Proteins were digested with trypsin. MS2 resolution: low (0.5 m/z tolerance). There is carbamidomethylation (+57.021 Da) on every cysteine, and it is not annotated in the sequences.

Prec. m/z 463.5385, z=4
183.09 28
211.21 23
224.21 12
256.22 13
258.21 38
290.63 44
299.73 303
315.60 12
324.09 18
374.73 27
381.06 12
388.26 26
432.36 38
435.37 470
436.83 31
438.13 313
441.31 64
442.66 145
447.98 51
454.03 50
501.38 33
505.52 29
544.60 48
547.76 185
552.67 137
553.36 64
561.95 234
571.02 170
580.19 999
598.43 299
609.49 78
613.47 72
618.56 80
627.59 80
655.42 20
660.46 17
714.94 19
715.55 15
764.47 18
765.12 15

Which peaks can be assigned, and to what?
[(388.26, "y3 +IKK"), (501.38, "y4 +L"), (598.43, "y5 +P"), (299.73, "y5^2"), (547.76, "y15^3"), (580.19, "y16^3 +P"), (211.21, "b2 +IP"), (571.02, "b11^2"), (627.59, "b12^2 +I"), (258.21, "y2-NH3"), (441.31, "y8-H2O^2"), (561.95, "b11-H2O^2"), (618.56, "b12-H2O^2"), (183.09, "a2")]

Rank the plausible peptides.
- IPIVNTKGESTIPLIKK [0.99]

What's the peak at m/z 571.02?
What appears at m/z 571.02 is b11^2, namely the first 11 residues (IPIVNTKGEST), charge 2+.

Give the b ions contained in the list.
b2, b11 and b12.

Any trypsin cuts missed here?
Missed after K7 and K16; count 2.